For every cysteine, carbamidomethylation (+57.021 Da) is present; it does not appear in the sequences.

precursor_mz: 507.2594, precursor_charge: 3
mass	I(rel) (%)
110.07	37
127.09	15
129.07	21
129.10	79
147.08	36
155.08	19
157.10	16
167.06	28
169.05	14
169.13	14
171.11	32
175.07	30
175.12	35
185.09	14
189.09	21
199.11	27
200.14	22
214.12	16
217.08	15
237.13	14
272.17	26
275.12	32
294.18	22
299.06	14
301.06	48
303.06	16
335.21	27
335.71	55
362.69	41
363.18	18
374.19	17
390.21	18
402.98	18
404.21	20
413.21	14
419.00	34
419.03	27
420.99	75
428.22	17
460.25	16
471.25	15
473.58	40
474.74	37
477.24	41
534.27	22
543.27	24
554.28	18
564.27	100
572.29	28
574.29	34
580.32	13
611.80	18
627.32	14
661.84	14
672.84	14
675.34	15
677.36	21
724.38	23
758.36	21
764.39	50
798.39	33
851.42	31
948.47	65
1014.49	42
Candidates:
  TPVHHPSSLSSSQR, near certain, 99%
PTMs: none
Calculated mass: 1518.7539 Da
Matched intensity: 38%
Bonds covered: 12 of 13
Measured neutral mass: 1518.756 Da
Residues the ladder does not order: S12-Q13
Labelled peaks: 564.27 is y(5); 948.47 is y(9); 764.39 is y(7); 477.24 is y(4); 473.58 is y(13)+++; 474.74 is y(9)++; 110.07 is Imm-H; 175.12 is y(1); 171.11 is a(2); 851.42 is y(8); 572.29 is b(5); 199.11 is b(2); 543.27 is y(10)++; 534.27 is y(10)-H2O++; 677.36 is y(6); 611.80 is y(11)++; 554.28 is b(5)-H2O; 390.21 is y(3); 374.19 is internal VHH; 471.25 is internal PVHH; 413.21 is b(8)-H2O++

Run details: Species sampled: Phaffia rhodozyma. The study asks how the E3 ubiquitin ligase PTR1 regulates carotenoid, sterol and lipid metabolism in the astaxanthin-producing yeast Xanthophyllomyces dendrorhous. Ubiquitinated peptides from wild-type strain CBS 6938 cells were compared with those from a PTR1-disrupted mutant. Conditions of this sample: strain: CBS 6938; genotype: wild type; material: cells; time: 12 h culture; extract: K-ε-GG ubiquitin remnant peptide enrichment. Digestion was done with trypsin. Fragment spectra were generated by HCD and measured on Q Exactive HF-X.